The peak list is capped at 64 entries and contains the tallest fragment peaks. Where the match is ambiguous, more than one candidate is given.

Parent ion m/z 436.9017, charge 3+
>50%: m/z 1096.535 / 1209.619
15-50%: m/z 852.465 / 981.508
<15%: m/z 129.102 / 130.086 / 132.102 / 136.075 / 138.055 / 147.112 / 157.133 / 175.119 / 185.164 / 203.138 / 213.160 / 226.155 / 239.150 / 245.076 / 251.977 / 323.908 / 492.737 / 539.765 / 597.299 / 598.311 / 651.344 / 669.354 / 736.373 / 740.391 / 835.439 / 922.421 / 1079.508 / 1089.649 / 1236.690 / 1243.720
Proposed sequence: VIDEVRTGTYR
Confidence: very high
Elemental formula: C56H93N17O19
Calculated mass: 1307.6834 Da
Observed mass: 1307.683 Da
Residues the ladder does not order: V5-R6, T7-Y10
Ions assigned: 175.119 (y1), 597.299 (y5), 852.465 (y7), 981.508 (y8), 1096.535 (y9), 1209.619 (y10), 213.160 (b2), 736.373 (y6-NH3), 835.439 (y7-NH3), 1079.508 (y9-NH3), 539.765 (y9-H2O^2), 185.164 (a2), 245.076 (DE internal), 136.075 (Y immonium)

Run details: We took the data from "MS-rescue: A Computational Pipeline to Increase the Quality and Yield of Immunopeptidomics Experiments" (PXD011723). Sample source (organism): Homo sapiens. No protease step here; the peptides were measured undigested. Acquisition was done on Orbitrap Fusion Lumos.